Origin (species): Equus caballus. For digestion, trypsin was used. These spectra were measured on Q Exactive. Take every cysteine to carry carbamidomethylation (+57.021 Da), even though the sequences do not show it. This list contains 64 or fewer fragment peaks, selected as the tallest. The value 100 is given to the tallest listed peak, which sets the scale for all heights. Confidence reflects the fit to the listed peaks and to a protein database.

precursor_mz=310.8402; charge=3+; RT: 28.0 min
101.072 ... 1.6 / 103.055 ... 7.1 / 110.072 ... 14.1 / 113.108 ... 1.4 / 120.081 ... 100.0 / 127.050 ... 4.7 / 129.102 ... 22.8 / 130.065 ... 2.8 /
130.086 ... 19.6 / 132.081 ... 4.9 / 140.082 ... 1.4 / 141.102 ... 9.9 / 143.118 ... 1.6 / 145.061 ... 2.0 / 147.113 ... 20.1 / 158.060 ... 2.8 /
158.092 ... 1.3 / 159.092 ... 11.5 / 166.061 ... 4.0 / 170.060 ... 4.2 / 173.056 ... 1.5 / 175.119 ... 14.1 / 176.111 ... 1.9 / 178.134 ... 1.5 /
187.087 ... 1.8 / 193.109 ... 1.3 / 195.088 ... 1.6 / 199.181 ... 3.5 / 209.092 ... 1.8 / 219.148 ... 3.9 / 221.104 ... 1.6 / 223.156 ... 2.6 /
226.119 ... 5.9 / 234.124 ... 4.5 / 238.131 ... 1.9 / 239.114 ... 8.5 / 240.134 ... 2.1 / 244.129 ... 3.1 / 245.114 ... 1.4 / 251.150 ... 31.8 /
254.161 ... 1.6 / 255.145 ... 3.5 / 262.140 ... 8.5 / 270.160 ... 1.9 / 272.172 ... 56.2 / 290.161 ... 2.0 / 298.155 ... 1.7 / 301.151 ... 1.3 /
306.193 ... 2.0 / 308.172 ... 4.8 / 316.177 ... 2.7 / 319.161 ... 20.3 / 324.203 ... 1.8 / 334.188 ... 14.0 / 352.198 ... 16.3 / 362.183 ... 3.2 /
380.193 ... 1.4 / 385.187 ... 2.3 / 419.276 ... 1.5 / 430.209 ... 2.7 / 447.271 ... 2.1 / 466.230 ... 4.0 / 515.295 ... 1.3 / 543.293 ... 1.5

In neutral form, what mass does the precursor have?
First m/z − 1.00728, then × 3: 929.499 Da.

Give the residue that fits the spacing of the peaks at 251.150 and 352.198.
Gap: 101.048 | Match: threonine (T) | Residue mass: 101.048

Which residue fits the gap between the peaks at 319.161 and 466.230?
The residue matching the gap of 147.069 is phenylalanine (F), residue mass 147.068.

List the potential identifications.
1. LHTLFGDK (confidence 0.99)

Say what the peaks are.
110.072 -> imm H | 120.081 -> imm F | 129.102 -> y1-H2O | 130.086 -> y1-NH3 | 145.061 -> int(GD-CO) | 147.113 -> y1 | 173.056 -> int(GD) | 221.104 -> int(HT-H2O) | 223.156 -> a2 | 239.114 -> int(HT) | 244.129 -> y2-H2O | 245.114 -> y2-NH3 | 251.150 -> b2 | 262.140 -> y2 | 290.161 -> y5++ | 301.151 -> y3-H2O | 319.161 -> y3 | 324.203 -> a3 | 334.188 -> b3-H2O | 352.198 -> b3 | 447.271 -> b4-H2O | 466.230 -> y4

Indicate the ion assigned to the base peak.
That peak, m/z 120.081, is imm F: the immonium ion of phenylalanine.

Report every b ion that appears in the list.
b2 and b3.

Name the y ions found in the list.
y1, y2, y3, y4 and y5.